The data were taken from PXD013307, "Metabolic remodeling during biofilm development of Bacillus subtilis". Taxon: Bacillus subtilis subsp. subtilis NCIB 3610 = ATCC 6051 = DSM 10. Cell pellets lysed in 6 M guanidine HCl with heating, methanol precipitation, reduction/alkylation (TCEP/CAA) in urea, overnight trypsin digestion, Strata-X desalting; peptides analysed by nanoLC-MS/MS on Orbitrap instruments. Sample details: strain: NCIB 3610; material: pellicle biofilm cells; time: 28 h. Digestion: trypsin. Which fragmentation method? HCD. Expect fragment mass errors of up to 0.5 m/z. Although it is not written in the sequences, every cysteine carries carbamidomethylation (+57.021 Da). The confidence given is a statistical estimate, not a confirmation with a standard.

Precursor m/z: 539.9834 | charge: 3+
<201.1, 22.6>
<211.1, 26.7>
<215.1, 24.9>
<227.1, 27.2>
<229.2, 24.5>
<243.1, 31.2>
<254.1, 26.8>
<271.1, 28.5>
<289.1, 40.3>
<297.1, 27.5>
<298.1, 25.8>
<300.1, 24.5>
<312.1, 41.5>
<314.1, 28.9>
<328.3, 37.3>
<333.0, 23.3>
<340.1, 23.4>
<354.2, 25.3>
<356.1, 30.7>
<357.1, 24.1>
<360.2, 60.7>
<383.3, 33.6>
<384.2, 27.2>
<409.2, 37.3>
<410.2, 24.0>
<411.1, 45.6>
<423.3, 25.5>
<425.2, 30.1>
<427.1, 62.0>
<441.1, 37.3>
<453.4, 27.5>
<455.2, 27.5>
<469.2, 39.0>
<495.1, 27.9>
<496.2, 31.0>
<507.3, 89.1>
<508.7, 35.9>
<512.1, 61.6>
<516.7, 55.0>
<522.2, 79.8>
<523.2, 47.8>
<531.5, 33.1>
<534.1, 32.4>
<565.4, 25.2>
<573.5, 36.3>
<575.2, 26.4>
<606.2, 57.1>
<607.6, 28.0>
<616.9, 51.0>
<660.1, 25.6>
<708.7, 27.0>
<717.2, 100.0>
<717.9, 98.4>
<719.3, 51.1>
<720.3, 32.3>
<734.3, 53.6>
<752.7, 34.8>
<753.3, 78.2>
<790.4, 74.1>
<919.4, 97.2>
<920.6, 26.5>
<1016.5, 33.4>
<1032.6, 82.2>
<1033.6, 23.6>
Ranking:
* LASNSLLEALVFGKR, 0.99
Modifications: none
Monoisotopic mass: 1616.9250 Da
Bonds covered: 11 of 14
Source protein: L-aspartate oxidase (nadB, P38032)
Precursor neutral mass: 1616.928 Da
Order taken from the database: S3-N4, G13-R15
Ion assignments: 360.2: y3 +GKR; 507.3: y4 +F; 606.2: y5 +V; 719.3: y6 +L; 790.4: y7 +A; 919.4: y8 +E; 1032.6: y9 +L; 516.7: y9^2+; 573.5: y10^2+ +L; 616.9: y11^2+ +S; 717.2: y13^2+ +SN; 753.3: y14^2+ +A; 455.2: b5-H2O; 254.1: y4^2+ or b3-H2O; 534.1: precursor-H2O^3+; 920.6: y8 M+1; 1033.6: y9 M+1